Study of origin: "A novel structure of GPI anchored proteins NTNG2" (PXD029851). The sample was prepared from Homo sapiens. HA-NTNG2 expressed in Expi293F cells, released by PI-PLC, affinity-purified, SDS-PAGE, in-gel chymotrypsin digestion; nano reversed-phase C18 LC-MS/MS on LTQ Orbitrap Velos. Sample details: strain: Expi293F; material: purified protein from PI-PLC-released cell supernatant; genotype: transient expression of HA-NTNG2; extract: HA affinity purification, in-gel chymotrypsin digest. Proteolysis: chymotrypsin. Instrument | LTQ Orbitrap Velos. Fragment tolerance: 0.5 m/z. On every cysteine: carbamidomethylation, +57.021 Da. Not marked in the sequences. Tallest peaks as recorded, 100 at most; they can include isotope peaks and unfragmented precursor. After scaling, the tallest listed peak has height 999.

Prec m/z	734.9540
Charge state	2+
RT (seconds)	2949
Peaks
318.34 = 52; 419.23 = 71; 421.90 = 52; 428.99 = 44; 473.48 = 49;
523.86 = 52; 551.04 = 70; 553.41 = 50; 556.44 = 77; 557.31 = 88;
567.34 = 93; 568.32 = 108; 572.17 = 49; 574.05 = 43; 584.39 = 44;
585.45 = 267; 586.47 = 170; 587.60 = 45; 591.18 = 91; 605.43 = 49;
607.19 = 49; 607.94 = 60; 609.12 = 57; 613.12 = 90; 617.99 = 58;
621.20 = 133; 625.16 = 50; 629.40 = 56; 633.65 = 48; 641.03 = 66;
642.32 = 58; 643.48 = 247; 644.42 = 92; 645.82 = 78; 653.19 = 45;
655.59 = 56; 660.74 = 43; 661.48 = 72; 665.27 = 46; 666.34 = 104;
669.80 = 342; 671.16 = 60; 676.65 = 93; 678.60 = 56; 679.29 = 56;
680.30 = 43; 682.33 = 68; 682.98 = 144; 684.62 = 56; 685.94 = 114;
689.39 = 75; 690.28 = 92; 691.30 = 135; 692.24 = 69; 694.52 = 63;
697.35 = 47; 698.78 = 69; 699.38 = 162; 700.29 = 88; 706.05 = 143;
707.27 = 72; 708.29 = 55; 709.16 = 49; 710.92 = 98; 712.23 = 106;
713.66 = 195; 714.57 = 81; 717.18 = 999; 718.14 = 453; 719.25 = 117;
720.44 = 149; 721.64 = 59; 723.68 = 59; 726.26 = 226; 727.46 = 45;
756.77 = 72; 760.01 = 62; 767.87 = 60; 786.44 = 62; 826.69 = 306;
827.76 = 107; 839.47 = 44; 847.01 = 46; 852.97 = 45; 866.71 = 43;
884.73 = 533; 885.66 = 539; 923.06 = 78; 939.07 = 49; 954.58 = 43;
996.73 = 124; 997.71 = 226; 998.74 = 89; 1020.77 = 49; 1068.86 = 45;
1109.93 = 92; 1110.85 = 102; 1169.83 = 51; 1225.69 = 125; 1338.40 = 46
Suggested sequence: VSLTAIQIGLIDLL (prob. 99%)
Formula: C68H121N15O20 | Calculated monoisotopic mass: 1467.8912 Da | Mass error: +1.5 ppm | Source protein: Fatty acid synthase (FASN, P49327) | Measured neutral mass: 1467.893 Da | Order taken from the database: V1-L3, T4-A5, D12-L14
Fragment assignments:
473.48 → y4
585.45 → b6
586.47 → y5
587.60 → y5 13C
643.48 → y6
644.42 → y6 13C
713.66 → b7
714.57 → b7 13C
726.26 → parent-H2O++
826.69 → b8
827.76 → b8 13C
884.73 → y8
996.73 → b10
997.71 → y9
998.74 → y9 13C
1109.93 → b11
1169.83 → y11